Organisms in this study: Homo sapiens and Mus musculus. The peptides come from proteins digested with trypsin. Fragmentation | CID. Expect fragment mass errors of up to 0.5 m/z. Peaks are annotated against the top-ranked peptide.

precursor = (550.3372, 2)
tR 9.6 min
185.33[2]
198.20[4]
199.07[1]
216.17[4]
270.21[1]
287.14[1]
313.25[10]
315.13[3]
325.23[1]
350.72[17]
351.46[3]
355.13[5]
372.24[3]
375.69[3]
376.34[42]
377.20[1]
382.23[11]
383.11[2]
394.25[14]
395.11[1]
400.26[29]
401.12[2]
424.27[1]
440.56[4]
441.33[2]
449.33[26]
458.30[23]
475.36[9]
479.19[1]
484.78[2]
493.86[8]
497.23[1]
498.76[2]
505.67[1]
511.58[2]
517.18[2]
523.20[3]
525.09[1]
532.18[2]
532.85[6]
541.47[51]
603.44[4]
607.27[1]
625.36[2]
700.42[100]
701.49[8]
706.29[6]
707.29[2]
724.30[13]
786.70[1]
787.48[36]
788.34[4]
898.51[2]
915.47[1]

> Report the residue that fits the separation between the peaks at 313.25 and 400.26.
With a residue mass of 87.03, serine (S) matches the gap of 87.01.

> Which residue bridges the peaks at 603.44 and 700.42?
The residue mass of proline (P) is 97.05, which matches the gap of 96.98.

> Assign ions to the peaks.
{"b2": 185.33, "b3": 313.25, "y4++": 350.72, "a4": 372.24, "y1": 376.34, "y1 isotope": 377.20, "b4-H2O": 382.23, "b4-H2O isotope": 383.11, "y5++": 394.25, "b4": 400.26, "b4 isotope": 401.12, "y6-H2O++": 449.33, "y2-NH3 or y6++": 458.30, "y2": 475.36, "y7++": 493.86, "p-H2O++": 541.47, "y3": 603.44, "b6": 625.36, "y4": 700.42, "y4 isotope": 701.49, "b7-H2O": 706.29, "b7-H2O isotope": 707.29, "b7": 724.30, "y5": 787.48, "y5 isotope": 788.34, "y6-NH3": 898.51}

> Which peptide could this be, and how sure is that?
#1 LAQSPQVK(+229.16) (near certain)

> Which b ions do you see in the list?
b2, b3, b4, b6 and b7.

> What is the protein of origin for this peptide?
Trifunctional purine biosynthetic protein adenosine-3 (Gart, Q64737, Mus musculus), residues 21 to 28.

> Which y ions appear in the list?
y1, y2, y3, y4, y5 and y7.